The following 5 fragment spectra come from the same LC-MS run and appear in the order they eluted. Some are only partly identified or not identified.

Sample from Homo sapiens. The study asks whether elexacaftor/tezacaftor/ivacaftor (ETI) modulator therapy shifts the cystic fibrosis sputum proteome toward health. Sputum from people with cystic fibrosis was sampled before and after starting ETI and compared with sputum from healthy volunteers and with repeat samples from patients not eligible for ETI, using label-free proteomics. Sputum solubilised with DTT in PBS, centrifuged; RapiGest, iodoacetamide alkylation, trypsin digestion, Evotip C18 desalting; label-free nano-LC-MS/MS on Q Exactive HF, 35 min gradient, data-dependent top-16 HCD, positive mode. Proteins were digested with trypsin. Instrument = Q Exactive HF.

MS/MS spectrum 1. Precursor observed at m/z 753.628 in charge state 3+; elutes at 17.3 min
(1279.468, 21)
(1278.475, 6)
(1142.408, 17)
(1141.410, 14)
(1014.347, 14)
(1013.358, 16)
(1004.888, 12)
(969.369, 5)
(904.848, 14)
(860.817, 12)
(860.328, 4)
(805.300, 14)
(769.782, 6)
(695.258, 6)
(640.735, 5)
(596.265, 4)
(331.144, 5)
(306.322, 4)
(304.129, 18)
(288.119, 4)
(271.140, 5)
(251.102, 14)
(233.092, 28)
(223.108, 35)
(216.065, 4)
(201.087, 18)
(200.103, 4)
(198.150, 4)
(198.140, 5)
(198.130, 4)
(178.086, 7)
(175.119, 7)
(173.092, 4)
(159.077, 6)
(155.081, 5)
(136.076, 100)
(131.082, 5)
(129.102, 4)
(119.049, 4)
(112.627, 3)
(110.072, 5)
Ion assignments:
ion	m/z
Imm-Y	136.076
a2	223.108
b2-H2O	233.092
b3-H2O	304.129
AE internal	201.087
y8 isotope	1142.408
y7	1013.358
b2	251.102
y14²⁺	904.848
y8	1141.410
y12²⁺	805.300
y16²⁺	1004.888
y13-NH3²⁺	860.817
y1	175.119
b12-NH3²⁺	695.258
y9	1278.475
y11²⁺	769.782
SA internal	159.077
QAM internal	331.144
AQA internal	271.140
Imm-H	110.072
y15²⁺	969.369
SA-CO internal	131.082
y13-H2O²⁺	860.328
y4-NH3²⁺	288.119
AQ internal	200.103
AE-CO internal	173.092
Best hit: YSAEAQAMQ(+0.98)HQC(+57.02)TC(+57.02)C(+57.02)QER
Assignment confidence: toss-up, 50%
Could also be: YSAEAQAMQHQ(+0.98)C(+57.02)TC(+57.02)C(+57.02)QER - long shot, 30%; YSAEAQAMQHQC(+57.02)TC(+57.02)C(+57.02)Q(+0.98)ER - long shot, 10%
Localization is not certain.
Protein's organism: Homo sapiens

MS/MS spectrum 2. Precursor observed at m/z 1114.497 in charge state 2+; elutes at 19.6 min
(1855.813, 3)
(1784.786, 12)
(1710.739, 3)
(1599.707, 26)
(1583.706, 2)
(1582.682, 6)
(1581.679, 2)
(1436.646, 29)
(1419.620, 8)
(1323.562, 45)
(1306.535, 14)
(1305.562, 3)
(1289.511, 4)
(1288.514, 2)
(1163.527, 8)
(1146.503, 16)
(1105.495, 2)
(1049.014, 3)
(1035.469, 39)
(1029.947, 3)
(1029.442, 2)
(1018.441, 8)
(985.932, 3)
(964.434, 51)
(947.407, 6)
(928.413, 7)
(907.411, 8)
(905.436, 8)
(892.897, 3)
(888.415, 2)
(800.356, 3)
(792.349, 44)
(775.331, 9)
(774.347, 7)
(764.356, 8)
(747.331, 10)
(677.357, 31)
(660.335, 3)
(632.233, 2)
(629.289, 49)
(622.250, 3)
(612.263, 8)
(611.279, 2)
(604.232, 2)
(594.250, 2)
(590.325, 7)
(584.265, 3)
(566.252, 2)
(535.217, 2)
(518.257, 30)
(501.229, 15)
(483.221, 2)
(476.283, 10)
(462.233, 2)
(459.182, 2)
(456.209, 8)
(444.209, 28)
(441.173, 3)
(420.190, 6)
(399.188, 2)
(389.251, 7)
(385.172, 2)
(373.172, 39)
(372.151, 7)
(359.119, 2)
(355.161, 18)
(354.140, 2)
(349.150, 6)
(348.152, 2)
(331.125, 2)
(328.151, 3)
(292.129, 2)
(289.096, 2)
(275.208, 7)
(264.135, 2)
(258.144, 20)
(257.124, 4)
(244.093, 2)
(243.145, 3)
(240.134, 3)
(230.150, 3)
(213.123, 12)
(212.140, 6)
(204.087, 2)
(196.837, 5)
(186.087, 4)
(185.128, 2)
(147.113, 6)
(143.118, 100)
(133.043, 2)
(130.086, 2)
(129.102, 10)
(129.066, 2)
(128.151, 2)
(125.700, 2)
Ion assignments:
ion	m/z
a1	143.118
y9	964.434
b6	629.289
y12	1323.562
b7	792.349
b3	373.172
y10	1035.469
y6	677.357
y13	1436.646
b4	444.209
y14	1599.707
b2	258.144
b3-H2O	355.161
y11-NH3	1146.503
b5	501.229
y12-NH3	1306.535
y16	1784.786
y1-H2O	129.102
y4	476.283
b7-NH3	775.331
y13-NH3	1419.620
a7	764.356
y8	907.411
y10-NH3	1018.441
y11	1163.527
b8	905.436
b6-NH3	612.263
y5	590.325
b7-H2O	774.347
y2	275.208
y3	389.251
DAGQ internal	372.151
y17²⁺	928.413
GQY internal	349.150
y1	147.113
y9-NH3	947.407
y14-NH3	1582.682
AGQY internal	420.190
GQ internal	186.087
AGQ internal	257.124
y19²⁺ isotope	1029.947
y17	1855.813
a2	230.150
NK internal	243.145
y16²⁺	892.897
b2-H2O	240.134
y6-NH3	660.335
y15-NH3	1710.739
y14²⁺	800.356
y18²⁺	985.932
precursor-H2O²⁺	1105.495
C(+57.02)Q internal	289.096
GQYL internal	462.233
y19²⁺	1029.442
b5-H2O	483.221
b6-H2O	611.279
Imm-C(cam)	133.043
SDAG internal	331.125
b8-NH3	888.415
y1-NH3	130.086
DAG internal	244.093
QY internal	292.129
AG internal	129.066
QY-CO internal	264.135
AGDD internal	359.119
Best hit: (+57.02)-LSDAGQYLC(+57.02)QAGDDSNSNKK
Assignment confidence: very likely, 85%
Could also be: none close
Molecular formula: C89H142N28O37S | Calculated monoisotopic mass: 2226.9811 Da | Matched intensity: 86% | Protein's organism: Homo sapiens

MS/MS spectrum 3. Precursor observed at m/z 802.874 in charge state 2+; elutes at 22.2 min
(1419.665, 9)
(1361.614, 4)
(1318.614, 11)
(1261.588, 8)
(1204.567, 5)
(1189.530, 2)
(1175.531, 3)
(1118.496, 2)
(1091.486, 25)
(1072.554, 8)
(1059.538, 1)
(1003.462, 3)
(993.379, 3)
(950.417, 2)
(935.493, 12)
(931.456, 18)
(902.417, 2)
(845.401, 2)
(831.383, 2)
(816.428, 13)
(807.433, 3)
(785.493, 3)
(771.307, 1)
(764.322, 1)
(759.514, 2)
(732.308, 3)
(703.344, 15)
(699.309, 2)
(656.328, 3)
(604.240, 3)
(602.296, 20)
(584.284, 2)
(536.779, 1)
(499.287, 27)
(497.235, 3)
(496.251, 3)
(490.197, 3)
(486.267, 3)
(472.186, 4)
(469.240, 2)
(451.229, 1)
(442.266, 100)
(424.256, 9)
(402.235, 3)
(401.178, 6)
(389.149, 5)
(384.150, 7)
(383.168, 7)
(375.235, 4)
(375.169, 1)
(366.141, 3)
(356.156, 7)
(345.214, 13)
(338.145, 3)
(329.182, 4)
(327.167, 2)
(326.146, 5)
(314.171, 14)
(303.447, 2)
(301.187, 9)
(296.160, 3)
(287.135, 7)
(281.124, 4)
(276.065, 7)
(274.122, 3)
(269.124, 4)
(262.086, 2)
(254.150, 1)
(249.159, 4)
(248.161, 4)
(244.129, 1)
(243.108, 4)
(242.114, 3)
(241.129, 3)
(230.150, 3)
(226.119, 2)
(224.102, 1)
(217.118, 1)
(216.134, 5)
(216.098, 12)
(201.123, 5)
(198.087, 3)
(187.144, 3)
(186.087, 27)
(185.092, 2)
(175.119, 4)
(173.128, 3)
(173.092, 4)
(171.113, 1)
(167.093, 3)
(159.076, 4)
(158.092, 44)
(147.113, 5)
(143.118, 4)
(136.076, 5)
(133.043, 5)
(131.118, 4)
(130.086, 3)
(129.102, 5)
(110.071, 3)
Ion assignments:
ion	m/z
y4	442.266
a2	158.092
b2	186.087
y9	1091.486
y5	602.296
y8	931.456
y6	703.344
y3	345.214
y7	816.428
TGG internal	216.098
y12	1318.614
y4-H2O	424.256
y13	1419.665
y11	1261.588
b3	287.135
C(+57.02)D internal	276.065
b5-H2O	383.168
b5	401.178
LC(+57.02)D internal	389.149
Imm-C(cam)	133.043
y10	1204.567
y1-H2O	129.102
b4-H2O	326.146
y1	147.113
GL-CO internal	143.118
b3-H2O	269.124
TGGL internal	329.182
AT internal	173.092
TG internal	159.076
y2	248.161
b6-H2O	496.251
y1-NH3	130.086
C(+57.02)DLT internal	490.197
y2-H2O	230.150
TGG-H2O internal	198.087
PPT internal	296.160
LC(+57.02) internal	274.122
TC(+57.02) internal	262.086
y5-H2O	584.284
b8-H2O	771.307
LTC(+57.02) internal	375.169
GL internal	171.113
Best hit: (+57.02)-GATGGLC(+57.02)DLTC(+57.02)PPTK
Assignment confidence: long shot, 35%
Could also be: none close

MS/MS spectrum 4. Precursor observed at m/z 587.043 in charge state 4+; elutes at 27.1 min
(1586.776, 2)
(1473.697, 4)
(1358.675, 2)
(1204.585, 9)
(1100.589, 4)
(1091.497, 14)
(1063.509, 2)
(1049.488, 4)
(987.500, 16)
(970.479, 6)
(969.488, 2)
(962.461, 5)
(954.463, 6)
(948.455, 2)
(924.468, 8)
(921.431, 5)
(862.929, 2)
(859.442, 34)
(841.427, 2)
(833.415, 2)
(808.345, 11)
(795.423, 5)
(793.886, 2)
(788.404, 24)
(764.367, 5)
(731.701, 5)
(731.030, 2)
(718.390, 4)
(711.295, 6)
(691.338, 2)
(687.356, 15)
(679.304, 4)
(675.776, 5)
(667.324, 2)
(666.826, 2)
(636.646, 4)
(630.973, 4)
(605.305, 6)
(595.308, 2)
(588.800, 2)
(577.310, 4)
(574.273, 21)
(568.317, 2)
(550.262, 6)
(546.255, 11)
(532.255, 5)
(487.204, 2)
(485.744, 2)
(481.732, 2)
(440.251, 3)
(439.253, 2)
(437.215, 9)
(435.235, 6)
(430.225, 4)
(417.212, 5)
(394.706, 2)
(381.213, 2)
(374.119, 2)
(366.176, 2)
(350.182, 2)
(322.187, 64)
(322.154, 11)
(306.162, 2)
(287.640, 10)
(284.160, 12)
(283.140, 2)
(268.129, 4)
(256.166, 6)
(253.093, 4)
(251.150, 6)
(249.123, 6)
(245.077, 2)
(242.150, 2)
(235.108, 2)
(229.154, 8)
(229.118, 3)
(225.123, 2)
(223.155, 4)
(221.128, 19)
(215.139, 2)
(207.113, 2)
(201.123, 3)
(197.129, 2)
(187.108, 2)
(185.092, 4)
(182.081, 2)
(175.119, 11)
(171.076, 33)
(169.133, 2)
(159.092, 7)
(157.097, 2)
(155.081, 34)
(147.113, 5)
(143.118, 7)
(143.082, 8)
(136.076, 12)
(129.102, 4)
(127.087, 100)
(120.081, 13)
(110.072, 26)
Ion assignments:
ion	m/z
a2	127.087
y2	322.187
b2	155.081
y7	859.442
P(+15.99)G internal	171.076
Imm-H	110.072
y6	788.404
y4	574.273
y5	687.356
Imm-F	120.081
P(+15.99)GL internal	284.160
y1	175.119
y4²⁺	287.640
y3	437.215
P(+15.99)G-CO internal	143.082
y16²⁺	954.463
HL internal	251.150
P(+15.99)AHLD internal	550.262
y8-NH3	970.479
LP(+15.99)AH internal	435.235
P(+15.99)GLP(+15.99)AH internal	605.305
y9	1100.589
b3	268.129
y7²⁺	430.225
HD internal	253.093
y12	1473.697
P(+15.99)AHLDE internal	679.304
HL-CO internal	223.155
y16³⁺	636.646
P(+15.99)A internal	185.092
LD internal	229.118
LD-CO internal	201.123
y7-H2O	841.427
LQ internal	242.150
DEE internal	374.119
P(+15.99)A-CO internal	157.097
y13	1586.776
y8-NH3²⁺	485.744
y6²⁺	394.706
LDEE internal	487.204
TL internal	215.139
y19³⁺	731.030
DE internal	245.077
HLD internal	366.176
PP(+15.99)GL internal	381.213
b10-H2O	969.488
TL-H2O internal	197.129
Best hit: GPP(+15.99)GLP(+15.99)AHLDEELQATLHDFR
Assignment confidence: toss-up, 45%
Could also be: GPP(+15.99)GLPAH(+15.99)LDEELQATLHDFR - long shot, 20%
Localization is not certain.

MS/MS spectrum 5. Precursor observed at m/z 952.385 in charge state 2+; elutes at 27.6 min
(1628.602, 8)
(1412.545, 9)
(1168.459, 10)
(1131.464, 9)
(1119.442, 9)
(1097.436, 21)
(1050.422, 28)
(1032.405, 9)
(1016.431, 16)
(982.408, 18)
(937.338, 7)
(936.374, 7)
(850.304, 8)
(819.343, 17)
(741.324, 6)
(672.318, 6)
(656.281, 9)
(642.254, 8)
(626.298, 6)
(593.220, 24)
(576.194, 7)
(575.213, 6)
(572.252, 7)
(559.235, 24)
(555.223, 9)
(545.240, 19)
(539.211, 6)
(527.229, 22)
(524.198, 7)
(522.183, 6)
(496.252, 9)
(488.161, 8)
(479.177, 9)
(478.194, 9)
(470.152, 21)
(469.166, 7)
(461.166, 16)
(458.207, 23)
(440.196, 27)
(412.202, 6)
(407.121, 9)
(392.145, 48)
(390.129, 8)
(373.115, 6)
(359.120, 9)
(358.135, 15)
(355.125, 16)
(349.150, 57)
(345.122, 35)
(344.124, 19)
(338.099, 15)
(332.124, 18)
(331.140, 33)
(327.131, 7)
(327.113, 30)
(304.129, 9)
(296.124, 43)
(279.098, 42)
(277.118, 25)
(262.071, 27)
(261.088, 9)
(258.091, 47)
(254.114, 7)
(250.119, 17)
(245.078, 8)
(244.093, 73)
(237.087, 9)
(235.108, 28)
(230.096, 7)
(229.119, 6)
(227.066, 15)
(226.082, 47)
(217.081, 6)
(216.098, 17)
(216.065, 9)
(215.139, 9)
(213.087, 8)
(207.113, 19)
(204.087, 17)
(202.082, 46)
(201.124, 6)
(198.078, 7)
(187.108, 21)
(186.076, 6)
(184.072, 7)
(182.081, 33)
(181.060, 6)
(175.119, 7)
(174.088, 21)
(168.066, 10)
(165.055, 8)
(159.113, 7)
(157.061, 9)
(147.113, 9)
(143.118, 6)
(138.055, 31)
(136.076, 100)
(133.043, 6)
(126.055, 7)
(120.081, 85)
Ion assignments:
ion	m/z
Imm-Y	136.076
Imm-F	120.081
b3	349.150
FED internal	392.145
b2	202.082
y2	296.124
y2-NH3	279.098
PC(+57.02)S internal	345.122
y1	182.081
b3-H2O	331.140
PC(+57.02)S-H2O internal	327.113
b9	1050.422
b5	593.220
PC(+57.02)SL internal	458.207
a2	174.088
PC(+57.02)SLS internal	545.240
b3-NH3	332.124
b4-NH3	461.166
NEN internal	358.135
b4	478.194
b10-H2O	1119.442
b9-H2O	1032.405
SFED internal	479.177
b7	850.304
b5-NH3	576.194
b2-H2O	184.072
b8	937.338
y4	539.211
b5-H2O	575.213
y4-NH3	522.183
Imm-C(cam)	133.043
Best hit: NSFEDPC(+57.02)SLSVENENY
Assignment confidence: near certain, 99%
Could also be: none close
Molecular formula: C79H114N20O33S | Calculated monoisotopic mass: 1902.7578 Da | Matched intensity: 46% | Protein's organism: Homo sapiens